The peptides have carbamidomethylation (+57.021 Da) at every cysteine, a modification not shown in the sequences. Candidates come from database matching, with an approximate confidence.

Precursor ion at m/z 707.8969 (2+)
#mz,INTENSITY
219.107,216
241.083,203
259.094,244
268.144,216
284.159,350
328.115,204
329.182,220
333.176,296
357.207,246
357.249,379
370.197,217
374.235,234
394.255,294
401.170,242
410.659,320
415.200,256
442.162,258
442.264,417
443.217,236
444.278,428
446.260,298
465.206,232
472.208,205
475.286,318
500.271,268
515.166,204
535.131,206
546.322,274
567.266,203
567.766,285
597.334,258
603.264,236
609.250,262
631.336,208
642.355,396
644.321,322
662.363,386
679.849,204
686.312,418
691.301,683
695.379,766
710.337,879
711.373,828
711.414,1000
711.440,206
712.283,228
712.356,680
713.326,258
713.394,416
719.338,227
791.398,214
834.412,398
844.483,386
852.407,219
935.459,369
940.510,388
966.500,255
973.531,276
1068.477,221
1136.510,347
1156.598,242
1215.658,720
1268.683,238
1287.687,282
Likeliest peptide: KAELEANIATNLK (almost certain, 99%)
Elemental formula: C61H107N17O21
Matched intensity: 16%
Bond coverage: 8 of 12
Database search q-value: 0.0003
Annotation: {"y3": 374.235, "y4": 475.286, "y5": 546.322, "y8": 844.483, "y9": 973.531, "y11": 1215.658, "b3": 329.182, "b4": 442.264, "b9": 940.510, "b12": 1268.683}

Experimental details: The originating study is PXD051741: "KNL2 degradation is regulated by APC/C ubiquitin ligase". The sample was obtained from Arabidopsis thaliana. The sample: extract: IgG bead affinity purification, in-gel tryptic digest. The sample was digested using trypsin. Spectra from maXis.